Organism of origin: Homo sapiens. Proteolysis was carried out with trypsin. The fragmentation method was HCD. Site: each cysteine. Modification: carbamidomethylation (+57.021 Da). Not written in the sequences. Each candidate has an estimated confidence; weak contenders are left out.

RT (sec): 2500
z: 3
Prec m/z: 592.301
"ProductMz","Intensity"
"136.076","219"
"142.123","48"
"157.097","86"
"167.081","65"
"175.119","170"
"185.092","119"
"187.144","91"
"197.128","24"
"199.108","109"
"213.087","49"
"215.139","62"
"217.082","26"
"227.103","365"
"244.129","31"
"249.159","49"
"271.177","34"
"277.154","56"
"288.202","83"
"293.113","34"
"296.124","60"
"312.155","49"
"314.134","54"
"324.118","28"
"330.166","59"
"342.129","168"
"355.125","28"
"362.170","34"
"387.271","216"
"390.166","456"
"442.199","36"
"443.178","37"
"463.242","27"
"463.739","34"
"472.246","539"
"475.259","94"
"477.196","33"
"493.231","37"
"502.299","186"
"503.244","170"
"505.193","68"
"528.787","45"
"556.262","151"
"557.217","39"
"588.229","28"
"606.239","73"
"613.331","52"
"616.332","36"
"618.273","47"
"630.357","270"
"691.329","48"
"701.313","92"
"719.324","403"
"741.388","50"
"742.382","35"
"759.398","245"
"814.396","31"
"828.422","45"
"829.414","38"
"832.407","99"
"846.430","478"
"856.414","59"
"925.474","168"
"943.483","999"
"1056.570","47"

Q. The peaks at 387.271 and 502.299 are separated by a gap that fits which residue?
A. A residue mass of 115.027, that of aspartate (D), matches the observed gap of 115.028.

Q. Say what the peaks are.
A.
mz,ion
175.119,y1 +R
288.202,y2 +L
387.271,y3 +V
502.299,y4 +D
630.357,y5 +Q
759.398,y6 +E
846.430,y7 +S
943.483,y8 +P
472.246,y8^2
1056.570,y9 +L
528.787,y9^2
215.139,b2 +IT
330.166,b3 +D
556.262,b5 +PE
719.324,b6 +Y
832.407,b7 +L
271.177,y2-NH3
613.331,y5-NH3
741.388,y6-H2O
828.422,y7-H2O
925.474,y8-H2O
463.242,y8-H2O^2
197.128,b2-H2O
312.155,b3-H2O
701.313,b6-H2O
814.396,b7-H2O
187.144,a2
691.329,a6
157.097,PS-CO internal
167.081,PS-H2O internal
185.092,PS internal
199.108,PE-CO internal
213.087,DP internal
217.082,TD internal
227.103,PE internal
249.159,YL-CO internal
277.154,YL internal
293.113,EY internal
296.124,TDP-H2O internal
314.134,TDP internal
324.118,DPE-H2O internal
342.129,DPE internal
390.166,PEY internal
443.178,TDPE internal
505.193,DPEY internal
557.217,PSEQD internal
136.076,immonium Y

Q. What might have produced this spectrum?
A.
1) ITDPEYLPSEQDVLR | 99%

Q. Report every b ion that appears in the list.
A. b2, b3, b5, b6 and b7.

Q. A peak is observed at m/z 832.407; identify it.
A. Peak at m/z 832.407, assigned b7: the first 7 residues (ITDPEYL), charge 1+.